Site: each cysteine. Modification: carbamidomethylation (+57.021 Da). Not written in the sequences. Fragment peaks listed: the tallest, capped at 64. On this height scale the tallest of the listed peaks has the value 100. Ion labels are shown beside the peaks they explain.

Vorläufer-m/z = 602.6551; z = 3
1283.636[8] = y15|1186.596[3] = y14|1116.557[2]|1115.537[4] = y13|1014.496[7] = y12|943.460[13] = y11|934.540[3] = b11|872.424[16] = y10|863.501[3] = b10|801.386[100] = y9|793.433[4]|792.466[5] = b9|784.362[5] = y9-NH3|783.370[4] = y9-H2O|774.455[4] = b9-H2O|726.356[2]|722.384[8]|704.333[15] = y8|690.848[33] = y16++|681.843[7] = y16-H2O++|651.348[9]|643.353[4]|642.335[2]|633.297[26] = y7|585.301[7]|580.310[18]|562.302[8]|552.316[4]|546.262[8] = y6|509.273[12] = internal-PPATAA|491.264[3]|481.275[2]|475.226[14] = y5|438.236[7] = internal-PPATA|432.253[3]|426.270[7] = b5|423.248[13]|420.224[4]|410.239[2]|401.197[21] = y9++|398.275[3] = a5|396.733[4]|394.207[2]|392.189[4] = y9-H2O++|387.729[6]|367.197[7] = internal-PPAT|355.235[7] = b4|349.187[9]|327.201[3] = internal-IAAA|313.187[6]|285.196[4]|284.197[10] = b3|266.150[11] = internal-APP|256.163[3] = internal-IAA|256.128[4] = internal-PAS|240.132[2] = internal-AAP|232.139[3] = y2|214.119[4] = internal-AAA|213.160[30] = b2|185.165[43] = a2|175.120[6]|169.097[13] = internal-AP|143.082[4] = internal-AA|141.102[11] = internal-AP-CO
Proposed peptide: VIAAAPPATAAAPASAGGERG
Confidence in the match: 99%
PTMs: none
Precursor error: +0.2 ppm
Explained intensity: 79%
Bond coverage: 16 of 20
Protein: Aspartate--tRNA(Asp/Asn) ligase (aspS, Q0RRF5)
Protein positions: 598-618
Measured neutral mass: 1804.943 Da

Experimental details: The specimen is from Frankia alni ACN14a. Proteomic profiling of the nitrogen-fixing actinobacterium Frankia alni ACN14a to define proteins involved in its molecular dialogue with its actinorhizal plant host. Experimental condition: strain: ACN14a. The enzyme used for digestion was trypsin. Acquired on Q Exactive.